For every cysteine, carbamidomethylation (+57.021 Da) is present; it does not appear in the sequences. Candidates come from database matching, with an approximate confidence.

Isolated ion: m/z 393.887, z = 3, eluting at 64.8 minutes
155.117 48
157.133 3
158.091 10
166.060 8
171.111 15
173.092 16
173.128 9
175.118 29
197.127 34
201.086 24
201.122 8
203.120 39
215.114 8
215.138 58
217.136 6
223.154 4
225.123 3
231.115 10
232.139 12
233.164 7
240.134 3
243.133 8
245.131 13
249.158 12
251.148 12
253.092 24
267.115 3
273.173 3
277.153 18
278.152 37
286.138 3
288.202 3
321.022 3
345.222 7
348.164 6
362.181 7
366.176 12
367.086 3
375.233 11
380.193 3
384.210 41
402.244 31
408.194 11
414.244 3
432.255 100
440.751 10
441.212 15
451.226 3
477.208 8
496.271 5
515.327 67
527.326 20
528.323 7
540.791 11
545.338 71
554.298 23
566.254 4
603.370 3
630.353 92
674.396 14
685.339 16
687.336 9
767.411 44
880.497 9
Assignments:
| m/z | ion |
|---|---|
| 630.35 | y6 |
| 515.33 | y5 |
| 767.41 | y7 |
| 384.21 | y7++ |
| 402.24 | y4 |
| 175.12 | y1 |
| 171.11 | b2 |
| 232.14 | y2 |
| 366.18 | internal IHD |
| 540.79 | y10++ |
| 440.75 | y8++ |
| 158.09 | y1-NH3 |
| 880.50 | y8 |
| 215.11 | y2-NH3 |
| 362.18 | internal EIH-H2O |
| 345.22 | y3 |
| 496.27 | y9-H2O++ |
| 380.19 | internal EIH |
| 286.14 | internal DLG |
| 451.23 | internal AEIH |
Likeliest peptide: VAEIHDLGIGR, confident
Modifications: none; Elemental formula: C51H86N16O16; Backbone bonds with an ion: 10 of 10; Measured neutral mass: 1178.639 Da; Residues whose order the peaks leave open: none

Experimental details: Peptides were generated by digestion with trypsin. Acquisition: HCD on Q Exactive.